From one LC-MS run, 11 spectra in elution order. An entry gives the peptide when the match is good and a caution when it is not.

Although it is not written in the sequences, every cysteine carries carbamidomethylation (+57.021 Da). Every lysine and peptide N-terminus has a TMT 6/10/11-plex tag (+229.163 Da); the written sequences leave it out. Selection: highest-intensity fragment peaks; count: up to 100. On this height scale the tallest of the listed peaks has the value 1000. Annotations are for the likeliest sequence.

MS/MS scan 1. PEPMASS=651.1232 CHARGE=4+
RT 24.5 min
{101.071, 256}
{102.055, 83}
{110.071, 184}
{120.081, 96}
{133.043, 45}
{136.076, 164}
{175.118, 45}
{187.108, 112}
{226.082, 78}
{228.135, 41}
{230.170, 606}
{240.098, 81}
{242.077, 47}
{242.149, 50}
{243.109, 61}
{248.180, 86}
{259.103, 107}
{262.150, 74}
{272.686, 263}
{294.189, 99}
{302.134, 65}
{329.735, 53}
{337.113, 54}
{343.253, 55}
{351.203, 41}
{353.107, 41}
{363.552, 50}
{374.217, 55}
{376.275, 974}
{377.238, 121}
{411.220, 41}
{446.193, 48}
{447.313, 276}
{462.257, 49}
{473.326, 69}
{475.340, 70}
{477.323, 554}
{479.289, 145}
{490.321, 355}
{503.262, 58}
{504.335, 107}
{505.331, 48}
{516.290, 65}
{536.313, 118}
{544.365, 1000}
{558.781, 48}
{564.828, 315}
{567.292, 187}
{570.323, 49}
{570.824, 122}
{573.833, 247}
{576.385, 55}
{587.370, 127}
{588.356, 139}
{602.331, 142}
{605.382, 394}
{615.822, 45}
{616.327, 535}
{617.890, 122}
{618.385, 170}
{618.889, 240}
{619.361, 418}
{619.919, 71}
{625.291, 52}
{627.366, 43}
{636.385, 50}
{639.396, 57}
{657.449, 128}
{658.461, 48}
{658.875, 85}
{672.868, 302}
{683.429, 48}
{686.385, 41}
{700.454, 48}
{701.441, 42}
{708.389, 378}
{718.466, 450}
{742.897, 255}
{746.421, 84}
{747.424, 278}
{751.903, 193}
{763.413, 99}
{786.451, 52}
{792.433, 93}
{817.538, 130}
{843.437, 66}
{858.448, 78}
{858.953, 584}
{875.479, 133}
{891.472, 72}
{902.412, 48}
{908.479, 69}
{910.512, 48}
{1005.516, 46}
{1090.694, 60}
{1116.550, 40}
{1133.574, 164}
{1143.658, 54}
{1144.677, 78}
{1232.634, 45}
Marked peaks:
mz,ion
101.071,imm Q
133.043,imm C(cam)
230.170,cleaved tag
272.686,y3 2+
302.134,int(SVD)
329.735,b2 2+
376.275,y1
447.313,y2
479.289,b5 2+
536.313,b6 2+
544.365,y3
616.327,b7 2+
657.449,y4
658.461,b2
672.868,b8 2+
708.389,b9 2+
742.897,b10-H2O 2+
751.903,b10 2+
792.433,b11-H2O 2+
858.953,b12 2+
908.479,b13 2+
Peptide candidates:
1. AKPSDNCIASVDVQLPAK isolated at M+1, probability 99%
Share of listed intensity explained: 42%
Organism: Gallus gallus

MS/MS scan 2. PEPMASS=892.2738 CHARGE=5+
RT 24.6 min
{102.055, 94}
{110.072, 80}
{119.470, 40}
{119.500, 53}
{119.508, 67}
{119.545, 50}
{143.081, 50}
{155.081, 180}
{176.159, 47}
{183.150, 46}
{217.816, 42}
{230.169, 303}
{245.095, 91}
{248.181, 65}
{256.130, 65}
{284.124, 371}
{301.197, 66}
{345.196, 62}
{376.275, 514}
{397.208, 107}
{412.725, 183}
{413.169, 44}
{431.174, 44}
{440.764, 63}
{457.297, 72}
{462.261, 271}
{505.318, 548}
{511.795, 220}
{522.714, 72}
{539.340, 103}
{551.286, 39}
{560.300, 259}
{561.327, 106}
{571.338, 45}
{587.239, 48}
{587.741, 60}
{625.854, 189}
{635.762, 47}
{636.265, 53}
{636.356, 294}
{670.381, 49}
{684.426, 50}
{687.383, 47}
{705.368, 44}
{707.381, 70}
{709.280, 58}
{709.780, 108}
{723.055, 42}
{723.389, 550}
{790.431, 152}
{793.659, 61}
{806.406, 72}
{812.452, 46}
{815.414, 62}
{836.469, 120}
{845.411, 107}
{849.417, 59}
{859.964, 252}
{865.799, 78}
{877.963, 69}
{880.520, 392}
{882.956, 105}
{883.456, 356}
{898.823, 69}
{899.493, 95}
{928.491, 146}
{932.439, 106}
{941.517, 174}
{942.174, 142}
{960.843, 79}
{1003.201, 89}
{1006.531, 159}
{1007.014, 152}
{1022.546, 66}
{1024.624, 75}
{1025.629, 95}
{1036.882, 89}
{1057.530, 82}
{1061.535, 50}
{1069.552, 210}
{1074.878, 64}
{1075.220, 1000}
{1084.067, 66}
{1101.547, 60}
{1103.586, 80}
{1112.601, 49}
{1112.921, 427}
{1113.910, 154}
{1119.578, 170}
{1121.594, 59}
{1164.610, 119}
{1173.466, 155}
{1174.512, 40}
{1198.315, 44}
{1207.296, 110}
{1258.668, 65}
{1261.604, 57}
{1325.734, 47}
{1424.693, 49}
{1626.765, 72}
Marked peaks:
mz,ion
102.055,imm E
155.081,int(PG)
230.169,cleaved tag
284.124,int(PGE)
376.275,y1
397.208,int(LPGE)
505.318,y2
551.286,y8-H2O 2+
560.300,y8 2+
571.338,b3
636.356,y3
684.426,b4
705.368,y4-H2O
723.389,y4
790.431,b14 3+
836.469,y5
865.799,b16 3+
898.823,b17 3+
928.491,b6
941.517,b18 3+
1003.201,b20 3+
1006.531,b13 2+
1022.546,y7
1036.882,b21 3+
1057.530,b7
1075.220,b22 3+
1112.921,b23 3+
1119.578,y8
1207.296,b26 3+
Peptide candidates:
1. QNVLEDEPQKQEDKPEVQGQTDLPGELSMEK isolated at M+2, probability 95%
Share of listed intensity explained: 49%

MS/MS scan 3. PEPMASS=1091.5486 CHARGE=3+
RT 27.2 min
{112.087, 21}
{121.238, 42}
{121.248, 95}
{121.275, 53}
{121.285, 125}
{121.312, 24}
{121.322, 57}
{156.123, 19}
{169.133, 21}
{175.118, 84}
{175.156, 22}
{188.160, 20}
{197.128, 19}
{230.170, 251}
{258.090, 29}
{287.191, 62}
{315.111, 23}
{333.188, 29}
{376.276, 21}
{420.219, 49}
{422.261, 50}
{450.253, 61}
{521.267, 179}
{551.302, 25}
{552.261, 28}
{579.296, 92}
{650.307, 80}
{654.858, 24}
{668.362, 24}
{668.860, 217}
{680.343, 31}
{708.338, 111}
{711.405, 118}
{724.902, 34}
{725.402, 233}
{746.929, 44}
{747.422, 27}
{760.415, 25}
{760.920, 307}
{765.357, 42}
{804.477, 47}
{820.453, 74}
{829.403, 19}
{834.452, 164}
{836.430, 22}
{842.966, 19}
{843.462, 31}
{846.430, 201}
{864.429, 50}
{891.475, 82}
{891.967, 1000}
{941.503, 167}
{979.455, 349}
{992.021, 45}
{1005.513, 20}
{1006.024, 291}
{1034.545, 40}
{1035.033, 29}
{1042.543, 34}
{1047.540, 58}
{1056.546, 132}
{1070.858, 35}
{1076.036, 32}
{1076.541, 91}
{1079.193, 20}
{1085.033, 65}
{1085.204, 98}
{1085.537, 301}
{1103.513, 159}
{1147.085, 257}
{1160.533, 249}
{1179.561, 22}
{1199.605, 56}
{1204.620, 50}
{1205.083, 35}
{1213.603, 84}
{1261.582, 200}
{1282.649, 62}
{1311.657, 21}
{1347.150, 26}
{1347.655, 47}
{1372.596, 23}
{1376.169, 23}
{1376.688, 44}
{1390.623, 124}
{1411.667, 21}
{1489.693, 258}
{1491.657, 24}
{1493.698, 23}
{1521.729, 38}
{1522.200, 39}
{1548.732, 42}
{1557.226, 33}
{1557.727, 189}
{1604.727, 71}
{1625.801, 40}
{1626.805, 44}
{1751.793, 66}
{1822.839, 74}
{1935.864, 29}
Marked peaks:
mz,ion
112.087,imm R-NH3
169.133,int(PV-CO)
175.118,y1
197.128,int(PV)
230.170,cleaved tag
258.090,int(PC)
287.191,b1
315.111,int(GPC)
333.188,y3
420.219,y4
422.261,a2
450.253,b2
521.267,y5
551.302,a3
552.261,y10 2+
579.296,b3
650.307,y6
668.860,b8 2+
680.343,a4
708.338,b4
725.402,b9 2+
760.920,b10 2+
765.357,b5
829.403,y8-NH3
834.452,b11 2+
836.430,a6
846.430,y8
864.429,b6
891.967,b12 2+
941.503,b13 2+
979.455,b7
1006.024,b14 2+
1047.540,b15-H2O 2+
1056.546,b15 2+
1076.541,b16-NH3 2+
1085.204,parent-H2O 3+
1085.537,parent-NH3 3+
1103.513,y10
1147.085,y19 2+
1160.533,y11
1205.083,b18-NH3 2+
1213.603,b18 2+
1261.582,y12
1282.649,y22 2+
1311.657,b20 2+
1376.169,b21 2+
1390.623,y13
1489.693,y14
1604.727,y15
1751.793,y16
1822.839,y17
Peptide candidates:
1. GYEEGVDKLAFDVETGPCPVETSGTR isolated at M+1, probability 99%
Share of listed intensity explained: 76%

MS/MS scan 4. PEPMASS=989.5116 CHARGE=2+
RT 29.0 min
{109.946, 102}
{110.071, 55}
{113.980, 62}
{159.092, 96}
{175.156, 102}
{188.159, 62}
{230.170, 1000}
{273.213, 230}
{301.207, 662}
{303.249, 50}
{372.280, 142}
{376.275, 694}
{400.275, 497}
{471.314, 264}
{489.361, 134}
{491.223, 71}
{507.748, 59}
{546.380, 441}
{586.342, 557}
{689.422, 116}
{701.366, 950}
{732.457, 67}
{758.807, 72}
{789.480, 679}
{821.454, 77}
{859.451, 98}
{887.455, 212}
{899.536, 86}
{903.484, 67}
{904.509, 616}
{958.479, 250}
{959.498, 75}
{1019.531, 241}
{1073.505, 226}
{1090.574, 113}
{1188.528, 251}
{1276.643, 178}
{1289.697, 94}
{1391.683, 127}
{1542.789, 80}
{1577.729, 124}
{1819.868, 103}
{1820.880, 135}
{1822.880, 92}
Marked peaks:
mz,ion
159.092,imm W
230.170,cleaved tag
273.213,a1
301.207,b1
372.280,a2
376.275,y1
400.275,b2
471.314,b3
489.361,y2
546.380,y3
586.342,b4
701.366,b5
732.457,y4
789.480,y5
859.451,a6
887.455,b6
904.509,y6
958.479,b7
1019.531,y7
1073.505,b8
1090.574,y8
1188.528,b9
1276.643,y9
1391.683,y10
1577.729,y12
Peptide candidates:
1. AVADDWAN[+0.9840]DGWGLK isolated at M+1, probability 90%
Share of listed intensity explained: 85%

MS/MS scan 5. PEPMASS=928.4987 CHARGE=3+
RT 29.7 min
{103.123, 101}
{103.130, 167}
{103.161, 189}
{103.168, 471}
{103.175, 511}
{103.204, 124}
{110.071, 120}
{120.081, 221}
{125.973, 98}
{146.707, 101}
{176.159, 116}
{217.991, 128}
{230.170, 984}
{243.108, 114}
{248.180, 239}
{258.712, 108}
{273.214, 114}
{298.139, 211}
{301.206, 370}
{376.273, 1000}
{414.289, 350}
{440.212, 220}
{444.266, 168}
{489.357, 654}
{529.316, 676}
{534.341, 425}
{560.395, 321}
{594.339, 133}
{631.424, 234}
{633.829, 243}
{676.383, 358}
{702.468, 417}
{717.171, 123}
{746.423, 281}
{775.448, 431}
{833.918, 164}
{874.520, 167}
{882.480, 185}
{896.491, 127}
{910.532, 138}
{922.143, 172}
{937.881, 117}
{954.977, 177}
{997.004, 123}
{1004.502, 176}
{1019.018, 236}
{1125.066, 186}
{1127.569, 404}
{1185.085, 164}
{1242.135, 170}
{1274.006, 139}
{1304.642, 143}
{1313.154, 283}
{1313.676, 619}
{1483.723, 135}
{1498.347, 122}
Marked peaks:
mz,ion
120.081,imm F
230.170,cleaved tag
243.108,int(QN)
273.214,a1
301.206,b1
376.273,y1
414.289,b2
529.316,b3
534.341,y3
633.829,y10 2+
676.383,b4
746.423,y5
775.448,b5
833.918,y14 2+
874.520,b6
922.143,parent-H2O 3+
954.977,y16 2+
1004.502,y17 2+
1019.018,b17 2+
1125.066,b19 2+
1127.569,y19 2+
1185.085,y20 2+
Peptide candidates:
1. AIDFVVQNALSESYGGRPDASK isolated at M+1, probability 99%
Share of listed intensity explained: 51%
Organism: Gallus gallus

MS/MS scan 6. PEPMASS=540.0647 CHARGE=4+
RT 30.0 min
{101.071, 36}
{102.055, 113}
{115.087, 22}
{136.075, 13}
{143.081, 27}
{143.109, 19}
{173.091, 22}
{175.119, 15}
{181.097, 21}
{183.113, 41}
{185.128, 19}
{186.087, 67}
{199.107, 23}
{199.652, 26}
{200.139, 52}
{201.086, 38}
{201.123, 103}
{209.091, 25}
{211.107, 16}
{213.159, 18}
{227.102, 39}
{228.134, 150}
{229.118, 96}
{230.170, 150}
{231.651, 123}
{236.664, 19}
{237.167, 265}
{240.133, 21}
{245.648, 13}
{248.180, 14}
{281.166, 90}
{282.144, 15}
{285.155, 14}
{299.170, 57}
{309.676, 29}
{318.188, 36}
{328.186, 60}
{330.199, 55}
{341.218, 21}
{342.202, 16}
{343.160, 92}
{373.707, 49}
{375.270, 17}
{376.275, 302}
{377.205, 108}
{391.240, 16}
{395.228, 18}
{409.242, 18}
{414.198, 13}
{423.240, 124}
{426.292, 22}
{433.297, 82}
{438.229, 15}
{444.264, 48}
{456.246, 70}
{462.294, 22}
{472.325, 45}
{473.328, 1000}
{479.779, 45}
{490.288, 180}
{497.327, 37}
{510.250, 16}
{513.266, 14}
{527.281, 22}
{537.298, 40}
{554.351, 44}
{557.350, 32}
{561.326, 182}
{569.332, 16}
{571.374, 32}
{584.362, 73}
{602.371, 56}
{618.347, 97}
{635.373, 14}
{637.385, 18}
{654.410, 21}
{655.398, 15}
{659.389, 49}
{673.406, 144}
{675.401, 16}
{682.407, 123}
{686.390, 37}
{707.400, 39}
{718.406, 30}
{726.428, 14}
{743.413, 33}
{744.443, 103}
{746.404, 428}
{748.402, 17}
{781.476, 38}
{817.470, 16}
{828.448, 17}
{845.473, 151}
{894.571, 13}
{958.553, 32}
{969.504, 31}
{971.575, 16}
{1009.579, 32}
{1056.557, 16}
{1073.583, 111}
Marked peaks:
mz,ion
175.119,y1
230.170,cleaved tag
236.664,y4 2+
377.205,b1
426.292,b2-CH4SO
462.294,a2
472.325,y4
490.288,b2
497.327,b3-CH4SO
554.351,b4-CH4SO
561.326,b3
618.347,b4
Peptide candidates:
1. M[+15.9949]LAGCRRALPAALGLALR isolated at M+2, probability 30%
2. other, probability 70%

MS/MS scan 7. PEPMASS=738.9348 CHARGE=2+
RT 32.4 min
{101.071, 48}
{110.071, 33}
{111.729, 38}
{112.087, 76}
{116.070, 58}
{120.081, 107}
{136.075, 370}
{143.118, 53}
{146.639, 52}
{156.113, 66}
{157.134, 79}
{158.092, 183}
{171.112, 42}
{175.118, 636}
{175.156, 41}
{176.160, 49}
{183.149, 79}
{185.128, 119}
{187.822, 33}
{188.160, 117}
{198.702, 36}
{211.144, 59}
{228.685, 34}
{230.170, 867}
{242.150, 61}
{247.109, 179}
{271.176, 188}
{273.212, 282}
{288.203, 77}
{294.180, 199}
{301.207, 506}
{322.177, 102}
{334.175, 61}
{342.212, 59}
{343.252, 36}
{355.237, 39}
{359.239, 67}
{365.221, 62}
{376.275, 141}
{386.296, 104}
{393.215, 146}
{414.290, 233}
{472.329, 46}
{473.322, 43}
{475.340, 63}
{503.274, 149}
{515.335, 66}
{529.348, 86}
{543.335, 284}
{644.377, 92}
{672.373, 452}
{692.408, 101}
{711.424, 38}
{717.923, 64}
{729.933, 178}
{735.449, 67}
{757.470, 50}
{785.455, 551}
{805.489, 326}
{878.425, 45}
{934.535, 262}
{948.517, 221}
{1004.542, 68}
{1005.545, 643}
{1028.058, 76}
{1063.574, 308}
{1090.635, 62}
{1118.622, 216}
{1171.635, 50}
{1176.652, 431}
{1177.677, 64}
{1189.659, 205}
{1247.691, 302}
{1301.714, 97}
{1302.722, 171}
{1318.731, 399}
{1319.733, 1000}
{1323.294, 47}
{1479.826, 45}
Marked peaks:
mz,ion
112.087,imm R-NH3
136.075,imm Y
143.118,int(GL-CO)
157.134,int(LA-CO)
158.092,y1-NH3
171.112,int(GL)
175.118,y1
185.128,int(LA)
230.170,cleaved tag
242.150,int(GLA)
271.176,y2-NH3
273.212,a1
288.203,y2
301.207,b1
334.175,int(LYG)
342.212,y3-NH3
359.239,y3
386.296,a2
414.290,b2
472.329,y4
515.335,a3
529.348,y5
543.335,b3
644.377,a4
672.373,b4
692.408,y6
729.933,parent-H2O 2+
785.455,b5
805.489,y7
934.535,y8
948.517,b6
1005.545,b7
1063.574,y9
1090.635,a8
1118.622,b8
1171.635,b9-H2O
1176.652,y10
1189.659,b9
Peptide candidates:
1. ALEELYGLALR, probability 99%
Share of listed intensity explained: 66%

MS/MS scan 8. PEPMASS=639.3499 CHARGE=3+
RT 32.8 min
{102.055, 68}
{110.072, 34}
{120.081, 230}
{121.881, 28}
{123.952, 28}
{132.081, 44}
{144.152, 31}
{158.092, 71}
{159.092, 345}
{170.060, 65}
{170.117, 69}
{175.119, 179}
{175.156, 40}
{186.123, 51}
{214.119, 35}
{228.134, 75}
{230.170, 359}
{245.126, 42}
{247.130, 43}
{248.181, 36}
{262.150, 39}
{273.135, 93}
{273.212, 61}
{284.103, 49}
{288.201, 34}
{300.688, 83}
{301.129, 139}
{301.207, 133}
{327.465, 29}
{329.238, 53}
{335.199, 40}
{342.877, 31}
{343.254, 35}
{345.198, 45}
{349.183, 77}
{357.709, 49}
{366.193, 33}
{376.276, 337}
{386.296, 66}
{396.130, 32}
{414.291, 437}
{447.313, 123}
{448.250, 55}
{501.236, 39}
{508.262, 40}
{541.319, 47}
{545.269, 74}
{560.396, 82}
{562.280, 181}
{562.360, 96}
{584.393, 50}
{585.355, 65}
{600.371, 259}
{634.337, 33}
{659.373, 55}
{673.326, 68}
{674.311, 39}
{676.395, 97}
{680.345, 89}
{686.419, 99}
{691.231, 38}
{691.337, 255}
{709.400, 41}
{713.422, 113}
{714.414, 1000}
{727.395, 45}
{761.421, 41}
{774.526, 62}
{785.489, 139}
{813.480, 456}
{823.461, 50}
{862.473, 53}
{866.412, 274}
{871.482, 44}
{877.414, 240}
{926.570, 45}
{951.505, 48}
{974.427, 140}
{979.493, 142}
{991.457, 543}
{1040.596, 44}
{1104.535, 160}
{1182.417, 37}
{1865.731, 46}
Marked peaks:
mz,ion
102.055,imm E
120.081,imm F
159.092,imm W
230.170,cleaved tag
345.198,b1
376.276,y1
508.262,b2
562.360,y2
659.373,y3-NH3
676.395,y3
680.345,b4
823.461,y4
866.412,b6
951.505,a7
979.493,b7
Peptide candidates:
1. DYTAEGLIFNWK isolated at M+1, probability 99%
Share of listed intensity explained: 24%
Organism: Gallus gallus

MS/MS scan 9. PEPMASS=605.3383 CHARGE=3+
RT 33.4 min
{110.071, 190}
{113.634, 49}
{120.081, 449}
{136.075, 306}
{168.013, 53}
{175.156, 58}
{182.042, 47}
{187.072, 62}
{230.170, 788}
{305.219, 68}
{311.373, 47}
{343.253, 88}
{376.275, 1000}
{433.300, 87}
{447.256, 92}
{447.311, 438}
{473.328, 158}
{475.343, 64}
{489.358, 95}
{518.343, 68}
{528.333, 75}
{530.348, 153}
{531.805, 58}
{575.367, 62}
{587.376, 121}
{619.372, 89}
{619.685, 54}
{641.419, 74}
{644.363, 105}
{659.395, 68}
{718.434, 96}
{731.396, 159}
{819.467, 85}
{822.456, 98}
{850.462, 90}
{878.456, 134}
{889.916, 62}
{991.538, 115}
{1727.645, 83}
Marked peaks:
mz,ion
120.081,imm F
136.075,imm Y
187.072,int(EG)
230.170,cleaved tag
343.253,b1
376.275,y1
473.328,y2
530.348,y3
644.363,b3
659.395,y4
731.396,b4
822.456,y5
850.462,a5
878.456,b5
991.538,b6
Peptide candidates:
1. IWDSFLYEGPK isolated at M+1, probability 99%
Share of listed intensity explained: 63%
Organism: Gallus gallus

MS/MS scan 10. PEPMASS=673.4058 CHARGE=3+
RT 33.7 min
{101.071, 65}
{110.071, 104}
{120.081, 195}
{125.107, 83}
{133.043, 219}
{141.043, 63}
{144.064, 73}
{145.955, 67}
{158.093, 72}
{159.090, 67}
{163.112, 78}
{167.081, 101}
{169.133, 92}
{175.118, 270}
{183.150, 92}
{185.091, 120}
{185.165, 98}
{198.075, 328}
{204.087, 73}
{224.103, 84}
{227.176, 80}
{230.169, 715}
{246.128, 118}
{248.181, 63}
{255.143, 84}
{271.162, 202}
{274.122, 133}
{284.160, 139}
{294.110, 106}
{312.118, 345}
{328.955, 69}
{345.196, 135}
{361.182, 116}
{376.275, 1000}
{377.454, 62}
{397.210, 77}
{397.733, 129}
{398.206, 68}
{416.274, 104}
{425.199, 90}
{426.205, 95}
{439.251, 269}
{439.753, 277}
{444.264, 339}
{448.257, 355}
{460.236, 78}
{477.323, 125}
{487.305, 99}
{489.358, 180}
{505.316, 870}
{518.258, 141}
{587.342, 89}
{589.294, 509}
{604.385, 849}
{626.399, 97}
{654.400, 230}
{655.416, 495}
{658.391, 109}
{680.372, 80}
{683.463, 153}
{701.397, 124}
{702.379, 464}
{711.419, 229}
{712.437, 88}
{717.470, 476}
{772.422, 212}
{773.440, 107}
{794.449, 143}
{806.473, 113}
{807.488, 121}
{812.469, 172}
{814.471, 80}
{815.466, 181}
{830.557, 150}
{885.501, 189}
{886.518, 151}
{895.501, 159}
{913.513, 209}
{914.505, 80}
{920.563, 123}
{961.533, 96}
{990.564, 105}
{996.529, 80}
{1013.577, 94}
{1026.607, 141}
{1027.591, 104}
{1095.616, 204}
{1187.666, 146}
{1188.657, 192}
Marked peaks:
mz,ion
133.043,imm C(cam)
230.169,cleaved tag
345.196,b1
376.275,y1
416.274,a2
444.264,b2
487.305,y2-H2O
505.316,y2
604.385,y3
654.400,b4
711.419,b5
717.470,y4
812.469,b6
830.557,y5
895.501,b7-H2O
913.513,b7
1026.607,b8
Peptide candidates:
1. DVPLGTTLCIIVEK isolated at M+2, probability 90%
Share of listed intensity explained: 37%
Organism: Gallus gallus

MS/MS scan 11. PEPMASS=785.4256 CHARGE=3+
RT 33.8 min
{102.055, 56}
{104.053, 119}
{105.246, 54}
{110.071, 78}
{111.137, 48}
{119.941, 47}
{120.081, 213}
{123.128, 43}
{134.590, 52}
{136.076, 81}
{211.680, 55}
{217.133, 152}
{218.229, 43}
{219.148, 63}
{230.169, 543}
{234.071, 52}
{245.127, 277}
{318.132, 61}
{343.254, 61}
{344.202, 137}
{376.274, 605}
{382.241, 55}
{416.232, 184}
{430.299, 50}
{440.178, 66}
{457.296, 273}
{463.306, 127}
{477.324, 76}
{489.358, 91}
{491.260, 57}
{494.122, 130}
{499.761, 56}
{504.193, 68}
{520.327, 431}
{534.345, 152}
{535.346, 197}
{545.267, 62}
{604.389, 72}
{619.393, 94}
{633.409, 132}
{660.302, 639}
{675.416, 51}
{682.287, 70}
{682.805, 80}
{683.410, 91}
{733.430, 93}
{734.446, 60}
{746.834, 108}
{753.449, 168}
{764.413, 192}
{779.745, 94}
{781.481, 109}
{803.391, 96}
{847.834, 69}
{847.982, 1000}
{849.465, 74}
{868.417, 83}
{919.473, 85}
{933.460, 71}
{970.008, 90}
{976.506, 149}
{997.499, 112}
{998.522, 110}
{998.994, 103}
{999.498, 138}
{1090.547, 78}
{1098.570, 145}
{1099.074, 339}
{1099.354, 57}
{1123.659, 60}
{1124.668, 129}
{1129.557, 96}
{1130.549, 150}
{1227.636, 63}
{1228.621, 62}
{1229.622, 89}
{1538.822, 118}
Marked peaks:
mz,ion
102.055,imm E
104.053,imm M
110.071,imm H
120.081,imm F
230.169,cleaved tag
376.274,y1
416.232,b2
489.358,y2
545.267,b3
682.287,b4
682.805,b10 2+
746.834,b11 2+
779.745,parent-NH3 3+
803.391,b12 2+
868.417,b13-NH3 2+
933.460,b14 2+
970.008,y14 2+
Peptide candidates:
1. ADEDPIMGFHQIFLLK, carrying a sodium ion in place of a proton (+21.982 Da) at an undetermined site, probability 90%

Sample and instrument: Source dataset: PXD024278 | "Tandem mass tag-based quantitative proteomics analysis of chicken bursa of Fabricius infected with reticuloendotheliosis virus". Organism: Gallus gallus. The study examines how reticuloendotheliosis virus infection changes the proteome of the chicken bursa of Fabricius over time. Uninfected control chickens were compared with chickens 7, 14, 21 and 28 days after intraperitoneal infection, three chickens per group, using TMT labelling with all groups pooled in each multiplexed set. Recorded for this sample: strain: specific-pathogen-free chicken; material: bursa of Fabricius; fraction: 5. Proteolysis: trypsin. MS/MS on Q Exactive Plus, fragmentation by HCD.